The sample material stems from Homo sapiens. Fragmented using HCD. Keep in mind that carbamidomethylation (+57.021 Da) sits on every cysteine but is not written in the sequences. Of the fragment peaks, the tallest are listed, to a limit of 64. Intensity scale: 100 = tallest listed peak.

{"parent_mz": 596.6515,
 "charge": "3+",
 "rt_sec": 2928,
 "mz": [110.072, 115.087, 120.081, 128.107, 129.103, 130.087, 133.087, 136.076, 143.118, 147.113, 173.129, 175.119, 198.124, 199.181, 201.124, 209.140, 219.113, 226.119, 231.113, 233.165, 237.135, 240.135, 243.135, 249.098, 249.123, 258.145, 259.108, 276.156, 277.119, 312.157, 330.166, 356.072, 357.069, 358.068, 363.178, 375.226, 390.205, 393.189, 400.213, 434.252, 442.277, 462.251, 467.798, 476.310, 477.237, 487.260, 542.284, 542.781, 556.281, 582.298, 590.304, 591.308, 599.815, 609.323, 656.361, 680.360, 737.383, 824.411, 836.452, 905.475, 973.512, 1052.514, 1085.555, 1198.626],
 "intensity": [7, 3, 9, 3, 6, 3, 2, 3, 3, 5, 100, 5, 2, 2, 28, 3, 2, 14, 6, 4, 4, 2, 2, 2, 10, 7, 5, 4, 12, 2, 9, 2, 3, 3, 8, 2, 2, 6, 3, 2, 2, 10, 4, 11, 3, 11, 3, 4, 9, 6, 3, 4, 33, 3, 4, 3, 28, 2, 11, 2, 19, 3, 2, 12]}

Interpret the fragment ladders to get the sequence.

Precursor m/z = 596.6515, charge = 3+, neutral mass = 1786.933 Da.

y series, C-terminal end first, starting from the mass of water plus a proton (19.018):
y1 147.113: +128.095 = K
y2 276.156: +129.043 = E
y3 375.226: +99.070 = V
y4 462.251: +87.025 = S
y5 609.323: +147.072 = F
y6 680.360: +71.037 = A
y7 737.383: +57.023 = G
y8 836.452: +99.069 = V
y9 973.512: +137.060 = H
y11 1198.626: +225.114 = a gap that fits P + Q (order open)
Last y -> MH+ (whole peptide): 589.31 = a gap, left open

b series, N-terminal residue first, counted from a proton (1.007):
b2 201.124: +200.117 = a gap that fits L/I + S, or T + V (order open)
b3 330.166: +129.042 = E
b4 477.237: +147.071 = F

Given the precursor mass, the b ion at 477.237 and the y ion at 1198.626 break bonds that are 113.08 apart: L/I

That gives (200.117 Da)EFL(225.114 Da)HVGAFSVEK; these steps do not settle the rest. L is written for L/I.

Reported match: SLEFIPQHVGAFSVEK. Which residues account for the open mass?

- SL: calculated 200.116, observed 200.117
- PQ: calculated 225.111, observed 225.114
The peptide's calculated mass is 1786.925 Da.

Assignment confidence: 99%
Ion assignments: 173.129 = a2 | 599.815 = y11(2+) | 737.383 = y7 | 201.124 = b2 | 973.512 = y9 | 226.119 = internal-PQ | 277.119 = internal-EF | 1198.626 = y11 | 836.452 = y8 | 487.260 = y9(2+) | 249.123 = internal-EF-CO | 462.251 = y4 | 330.166 = b3 | 120.081 = Imm-F | 363.178 = internal-PQH | 110.072 = Imm-H | 258.145 = y2-H2O | 129.103 = y1-H2O | 147.113 = y1 | 259.108 = internal-EF-H2O | 656.361 = y12(2+) | 276.156 = y2 | 542.781 = y10-NH3(2+) | 591.308 = y5-H2O | 237.135 = internal-HV | 209.140 = internal-HV-CO | 130.087 = y1-NH3 | 609.323 = y5 | 542.284 = y10-H2O(2+) | 590.304 = b11(2+) | 680.360 = y6 | 477.237 = b4 | 375.226 = y3 | 390.205 = internal-LEF | 243.135 = internal-LE | 198.124 = internal-PQ-CO | 219.113 = internal-AF | 312.157 = b3-H2O